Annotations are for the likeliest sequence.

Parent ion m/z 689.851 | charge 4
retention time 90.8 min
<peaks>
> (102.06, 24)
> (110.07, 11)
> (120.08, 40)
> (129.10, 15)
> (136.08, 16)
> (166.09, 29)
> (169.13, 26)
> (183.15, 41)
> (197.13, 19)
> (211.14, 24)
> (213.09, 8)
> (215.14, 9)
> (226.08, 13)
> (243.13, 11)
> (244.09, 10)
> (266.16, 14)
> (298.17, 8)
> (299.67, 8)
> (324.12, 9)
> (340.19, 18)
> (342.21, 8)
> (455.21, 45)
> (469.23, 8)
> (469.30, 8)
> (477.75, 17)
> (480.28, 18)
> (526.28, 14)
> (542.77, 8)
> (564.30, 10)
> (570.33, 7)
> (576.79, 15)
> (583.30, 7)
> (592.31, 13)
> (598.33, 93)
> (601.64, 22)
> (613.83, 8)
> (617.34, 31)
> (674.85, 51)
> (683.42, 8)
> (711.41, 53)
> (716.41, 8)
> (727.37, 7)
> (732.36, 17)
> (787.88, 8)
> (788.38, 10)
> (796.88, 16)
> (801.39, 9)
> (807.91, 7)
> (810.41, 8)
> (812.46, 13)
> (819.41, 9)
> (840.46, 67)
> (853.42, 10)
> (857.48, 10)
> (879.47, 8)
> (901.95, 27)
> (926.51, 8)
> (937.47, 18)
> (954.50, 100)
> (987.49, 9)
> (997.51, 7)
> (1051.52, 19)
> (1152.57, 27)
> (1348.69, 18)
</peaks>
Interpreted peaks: 166.09 [y1 +F] | 480.28 [y4 +KSV] | 617.34 [y5 +H] | 716.41 [y6 +V] | 879.47 [y7 +Y] | 1051.52 [y9 +GD] | 1152.57 [y10 +T] | 576.79 [y10(2+)] | 1348.69 [y12 +PV] | 674.85 [y12(2+)] | 732.36 [y13(2+) +D] | 796.88 [y14(2+) +E] | 853.42 [y15(2+) +L] | 901.95 [y16(2+) +P] | 601.64 [y16(3+)] | 598.33 [b5] | 299.67 [b5(2+)] | 711.41 [b6 +I] | 840.46 [b7 +E] | 954.50 [b8 +N] | 477.75 [b8(2+)] | 526.28 [b9(2+) +P] | 787.88 [y14-18(2+)] | 788.38 [y14-17(2+)] | 937.47 [b8-17] | 570.33 [a5] | 683.42 [a6] | 812.46 [a7] | 926.51 [a8] | 169.13 [internal PV-28] | 183.15 [internal PL-28] | 197.13 [internal PV] | 211.14 [internal PL] | 213.09 [internal DP] | 215.14 [internal EI-28] | 226.08 [internal EN-18] | 243.13 [internal EI] | 244.09 [internal EN] | 266.16 [internal HK] | 298.17 [internal PVT] | 340.19 [internal PLE] | 455.21 [internal PLED] | 102.06 [imm(E)] | 110.07 [imm(H)] | 120.08 [imm(F)] | 136.08 [imm(Y)]
Putative peptide: LRQAEIENPLEDPVTGDYVHKSVF
Probability: 0.99
Other candidates: none
PTMs: none | Monoisotopic mass: 2755.3817 Da | Matched intensity: 87% | Cleavages seen: 15 of 23 | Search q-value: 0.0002 | Protein: V-type proton ATPase 116 kDa subunit a 1 (ATP6V0A1, Q93050) | Protein positions: 197-220 | Taxon: Homo sapiens | Order taken from the database: L1-E5, P13-V14, G16-D17, K21-V23

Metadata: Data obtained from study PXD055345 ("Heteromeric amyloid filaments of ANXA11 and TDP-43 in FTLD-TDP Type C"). Sample organism: Homo sapiens. Sarkosyl-insoluble filaments, HFIP disassembly, urea, reduction/alkylation, chymotrypsin digestion, STAGE-tip fractionation (5-60% MeCN), nanoLC C18, Q Exactive Plus, DDA top15. Conditions of this sample: material: prefrontal cortex, sarkosyl-insoluble filament extract; clinical group: FTLD-TDP type C; extract: sarkosyl-insoluble, chymotrypsin digest; fraction: 4. Protease: chymotrypsin. Peptides were fragmented with HCD and the spectra were recorded on Q Exactive Plus.